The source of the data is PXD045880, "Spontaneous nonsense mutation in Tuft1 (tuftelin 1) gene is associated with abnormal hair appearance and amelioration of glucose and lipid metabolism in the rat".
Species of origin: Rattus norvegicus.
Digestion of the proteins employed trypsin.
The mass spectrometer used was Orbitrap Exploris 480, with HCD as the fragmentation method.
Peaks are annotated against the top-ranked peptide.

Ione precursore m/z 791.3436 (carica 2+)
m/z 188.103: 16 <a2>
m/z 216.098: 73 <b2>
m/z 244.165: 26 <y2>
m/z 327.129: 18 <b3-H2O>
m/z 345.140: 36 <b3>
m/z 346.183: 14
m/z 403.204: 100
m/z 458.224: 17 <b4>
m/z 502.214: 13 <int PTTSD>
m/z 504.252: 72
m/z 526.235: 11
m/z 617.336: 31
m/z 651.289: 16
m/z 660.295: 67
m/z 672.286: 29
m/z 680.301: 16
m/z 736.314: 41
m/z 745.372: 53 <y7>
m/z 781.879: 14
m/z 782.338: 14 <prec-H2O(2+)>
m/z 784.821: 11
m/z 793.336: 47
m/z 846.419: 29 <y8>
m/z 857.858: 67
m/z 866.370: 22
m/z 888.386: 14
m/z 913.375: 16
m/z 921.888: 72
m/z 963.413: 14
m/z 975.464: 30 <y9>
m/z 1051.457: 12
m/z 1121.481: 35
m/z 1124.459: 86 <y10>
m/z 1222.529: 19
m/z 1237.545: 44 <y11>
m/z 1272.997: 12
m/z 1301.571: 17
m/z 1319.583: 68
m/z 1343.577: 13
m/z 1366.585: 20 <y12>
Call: NTELC(+45.99)ETPTTSDPK (confident, 99%)
Modifications: methylthio (MMTS) blocking on C5 | Chemical formula: C63H104N16O27S2 | Precursor error: +1.8 ppm | Share of listed intensity explained: 36% | Species: Rattus norvegicus | Residues whose order the peaks leave open: N1-T2, P8-D12, P13-K14